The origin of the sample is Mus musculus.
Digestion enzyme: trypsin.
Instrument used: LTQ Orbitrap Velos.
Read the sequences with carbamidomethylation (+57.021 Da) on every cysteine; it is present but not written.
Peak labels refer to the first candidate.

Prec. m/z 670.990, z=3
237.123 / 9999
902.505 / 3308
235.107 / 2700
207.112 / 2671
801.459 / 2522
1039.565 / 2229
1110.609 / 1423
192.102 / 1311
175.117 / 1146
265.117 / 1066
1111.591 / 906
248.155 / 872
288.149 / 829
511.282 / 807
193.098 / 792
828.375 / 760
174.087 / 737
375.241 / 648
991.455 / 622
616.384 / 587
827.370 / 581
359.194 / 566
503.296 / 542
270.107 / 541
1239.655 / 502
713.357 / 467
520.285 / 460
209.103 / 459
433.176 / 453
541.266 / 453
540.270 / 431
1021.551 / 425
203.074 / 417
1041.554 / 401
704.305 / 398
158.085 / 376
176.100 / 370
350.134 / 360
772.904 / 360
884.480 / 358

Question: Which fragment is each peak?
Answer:
* 175.117 = y1
* 375.241 = y3
* 503.296 = y4
* 616.384 = y5
* 801.459 = y7
* 902.505 = y8
* 1039.565 = y9
* 520.285 = y9++
* 1110.609 = y10
* 1239.655 = y11
* 772.904 = y14++
* 265.117 = b2
* 884.480 = y8-H2O
* 1021.551 = y9-H2O
* 511.282 = y9-H2O++
* 237.123 = a2
* 209.103 = internal AH
* 350.134 = internal SDF

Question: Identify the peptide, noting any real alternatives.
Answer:
- TYSDFGTQ[+0.9840]AHTGQLQSIR, 0.90

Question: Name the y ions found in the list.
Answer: y1, y3, y4, y5, y7, y8, y9, y10, y11 and y14.

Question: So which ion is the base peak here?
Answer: That's a2 at m/z 237.123, in other words the first 2 residues (TY), charge 1+, minus CO.

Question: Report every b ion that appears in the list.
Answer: b2.

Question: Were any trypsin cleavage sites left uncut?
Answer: None present.